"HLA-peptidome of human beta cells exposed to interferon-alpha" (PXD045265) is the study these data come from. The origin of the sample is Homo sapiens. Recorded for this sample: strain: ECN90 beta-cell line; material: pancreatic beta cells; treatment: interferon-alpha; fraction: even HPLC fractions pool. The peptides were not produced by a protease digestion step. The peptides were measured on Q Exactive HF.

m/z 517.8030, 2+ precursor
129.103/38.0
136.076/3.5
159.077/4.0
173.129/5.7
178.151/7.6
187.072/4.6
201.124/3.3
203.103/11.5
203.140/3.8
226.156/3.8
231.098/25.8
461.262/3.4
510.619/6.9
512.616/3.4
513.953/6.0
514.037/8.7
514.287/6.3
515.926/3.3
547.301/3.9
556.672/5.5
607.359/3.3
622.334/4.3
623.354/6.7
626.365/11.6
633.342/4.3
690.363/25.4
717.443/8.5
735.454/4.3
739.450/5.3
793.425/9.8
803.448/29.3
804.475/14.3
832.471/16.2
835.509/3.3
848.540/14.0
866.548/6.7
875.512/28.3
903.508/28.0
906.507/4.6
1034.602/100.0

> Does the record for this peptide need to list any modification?
No reportable modification.

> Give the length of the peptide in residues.
Number of residues: 10.

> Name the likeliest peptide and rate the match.
GELKHGPLAL, probability 99%

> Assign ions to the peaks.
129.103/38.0 [n/a]
136.076/3.5 [n/a]
159.077/4.0 [a2]
173.129/5.7 [n/a]
178.151/7.6 [n/a]
187.072/4.6 [b2]
201.124/3.3 [n/a]
203.103/11.5 [n/a]
203.140/3.8 [y2]
226.156/3.8 [n/a]
231.098/25.8 [n/a]
461.262/3.4 [n/a]
510.619/6.9 [n/a]
512.616/3.4 [n/a]
513.953/6.0 [n/a]
514.037/8.7 [n/a]
514.287/6.3 [n/a]
515.926/3.3 [n/a]
547.301/3.9 [b5-H2O]
556.672/5.5 [n/a]
607.359/3.3 [y6]
622.334/4.3 [b6]
623.354/6.7 [n/a]
626.365/11.6 [n/a]
633.342/4.3 [n/a]
690.363/25.4 [n/a]
717.443/8.5 [n/a]
735.454/4.3 [y7]
739.450/5.3 [n/a]
793.425/9.8 [n/a]
803.448/29.3 [n/a]
804.475/14.3 [a8]
832.471/16.2 [b8]
835.509/3.3 [n/a]
848.540/14.0 [y8]
866.548/6.7 [n/a]
875.512/28.3 [a9]
903.508/28.0 [b9]
906.507/4.6 [n/a]
1034.602/100.0 [precursor]

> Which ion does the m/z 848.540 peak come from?
Peak at m/z 848.540, assigned y8: the last 8 residues (LKHGPLAL), charge 1+.

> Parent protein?
Glutamine--fructose-6-phosphate aminotransferase [isomerizing] 1 (GFPT1, Q06210), residues 591 to 600; it is shared, with other genes numbering 1.

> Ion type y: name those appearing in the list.
y2, y6, y7 and y8.